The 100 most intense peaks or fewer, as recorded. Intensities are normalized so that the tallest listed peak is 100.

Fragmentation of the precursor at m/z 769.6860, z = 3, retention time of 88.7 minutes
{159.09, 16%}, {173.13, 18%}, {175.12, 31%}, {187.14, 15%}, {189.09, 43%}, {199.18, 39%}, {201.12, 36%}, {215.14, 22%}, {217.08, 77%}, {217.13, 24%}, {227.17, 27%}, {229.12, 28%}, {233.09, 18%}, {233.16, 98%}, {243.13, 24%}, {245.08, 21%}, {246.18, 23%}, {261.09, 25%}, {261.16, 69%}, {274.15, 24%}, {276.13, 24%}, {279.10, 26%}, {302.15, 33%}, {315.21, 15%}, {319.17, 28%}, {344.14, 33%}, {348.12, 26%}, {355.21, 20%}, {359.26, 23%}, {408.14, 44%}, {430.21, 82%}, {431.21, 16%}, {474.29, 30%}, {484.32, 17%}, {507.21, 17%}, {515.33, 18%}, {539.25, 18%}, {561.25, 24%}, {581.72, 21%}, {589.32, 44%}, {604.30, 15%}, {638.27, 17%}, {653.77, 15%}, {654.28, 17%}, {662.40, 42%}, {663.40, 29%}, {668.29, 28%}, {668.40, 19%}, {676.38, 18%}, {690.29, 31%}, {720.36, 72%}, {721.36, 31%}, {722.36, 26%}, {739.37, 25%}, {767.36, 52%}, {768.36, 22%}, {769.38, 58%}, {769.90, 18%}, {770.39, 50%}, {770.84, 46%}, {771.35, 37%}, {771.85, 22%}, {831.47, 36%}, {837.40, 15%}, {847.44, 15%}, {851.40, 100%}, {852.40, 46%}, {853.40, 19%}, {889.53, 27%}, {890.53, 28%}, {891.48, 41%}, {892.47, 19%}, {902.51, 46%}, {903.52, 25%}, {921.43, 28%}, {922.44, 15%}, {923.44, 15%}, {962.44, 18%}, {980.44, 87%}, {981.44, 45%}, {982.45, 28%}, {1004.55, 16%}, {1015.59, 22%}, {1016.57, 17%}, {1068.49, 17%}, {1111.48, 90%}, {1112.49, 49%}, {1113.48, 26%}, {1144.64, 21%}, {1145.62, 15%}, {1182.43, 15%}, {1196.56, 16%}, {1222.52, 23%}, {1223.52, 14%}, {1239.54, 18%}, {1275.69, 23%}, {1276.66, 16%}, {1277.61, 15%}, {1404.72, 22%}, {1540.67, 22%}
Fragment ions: 246.18 y2 +VK; 359.26 y3 +L; 474.29 y4 +D; 589.32 y5 +D; 720.36 y6 +M; 851.40 y7 +M; 980.44 y8 +E; 1111.48 y9 +M; 1239.54 y10 +Q; 1540.67 y13 +PGF; 261.16 b2 +FL; 539.25 b4 +YD; 668.29 b5 +E; 767.36 b6 +V; 921.43 b8 +PG; 1068.49 b9 +F; 1196.56 b10 +Q; 962.44 y8-H2O; 1222.52 y10-NH3; 233.16 a2; 739.37 a6; 302.15 PGF internal; 344.14 DEV internal; 408.14 YDE internal; 430.21 PGFQ internal; 507.21 YDEV internal; 561.25 PGFQM internal; 690.29 PGFQME internal; 431.21 PGFQ internal 13C; 721.36 y6 13C; 722.36 y6 13C2; 768.36 b6 13C; 852.40 y7 13C; 853.40 y7 13C2; 922.44 b8 13C; 923.44 b8 13C2; 981.44 y8 13C; 982.45 y8 13C2; 1112.49 y9 13C; 1223.52 y10-NH3 13C
Candidate sequences:
- FLYDEVPGFQMEMMDDLVK	very strong
Mods: none | Explained intensity: 49% | Cleavages seen: 14 of 18 | Protein: Eukaryotic translation initiation factor 3 subunit E (A0A7M7G5Q9) | Location: 117-135 | Order taken from the database: F1-L2, Y3-D4, P7-G8, V18-K19
Further peaks fit a co-eluting peptide: SEMLESLLEMEIAYSLLHAK (3+, m/z 769.73): 217.08 b2; 348.12 b3; 355.21 y3; 668.40 y6; 831.47 y7; 902.51 y8; 1015.59 y9; 1404.72 y12

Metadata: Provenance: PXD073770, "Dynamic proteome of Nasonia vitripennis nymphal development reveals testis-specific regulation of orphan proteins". This sample is of Nasonia vitripennis origin. Digestion: trypsin. MS used: Q Exactive HF.